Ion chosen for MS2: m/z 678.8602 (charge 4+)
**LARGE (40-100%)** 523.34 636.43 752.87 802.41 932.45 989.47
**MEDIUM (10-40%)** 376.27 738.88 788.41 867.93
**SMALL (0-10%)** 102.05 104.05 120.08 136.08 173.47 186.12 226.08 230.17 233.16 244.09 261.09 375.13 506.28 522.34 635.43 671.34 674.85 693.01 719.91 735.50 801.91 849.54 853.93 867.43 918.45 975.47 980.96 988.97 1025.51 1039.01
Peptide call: (tmt)-FEFQRPYGSYVMENVLFK(tmt) (confidence 99%)
PTMs: a TMT 6/10/11-plex tag on the N-terminus and a TMT 6/10/11-plex tag on K18 | Mass error: -2.6 ppm | Matched intensity: 86% | Bonds covered: 10 of 17 | Source protein: 2-methylcitrate dehydratase-like protein (CTHT_0013170, G0S1D1) | Position in protein: 340-357 | Measured neutral mass: 2711.412 Da | Residues the ladder does not order: F1-E2, F3-S9
Annotated peaks:
* 376.27 = y1
* 523.34 = y2
* 636.43 = y3
* 735.50 = y4
* 849.54 = y5
* 506.28 = b2
* 671.34 = b9 2+
* 752.87 = b10 2+
* 802.41 = b11 2+
* 867.93 = b12 2+
* 932.45 = b13 2+
* 989.47 = b14 2+
* 1039.01 = b15 2+
* 980.96 = b14-NH3 2+
* 226.08 = int. EN-H2O
* 244.09 = int. EN
* 261.09 = int. ME
* 375.13 = int. MEN
* 102.05 = immonium E
* 104.05 = immonium M
* 120.08 = immonium F
* 136.08 = immonium Y
* 230.17 = intact tag

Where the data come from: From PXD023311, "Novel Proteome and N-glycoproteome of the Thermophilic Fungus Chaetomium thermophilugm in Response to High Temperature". Species sampled: Thermochaetoides thermophila. Digestion enzyme: trypsin. MS/MS on Q Exactive Plus, fragmentation by HCD.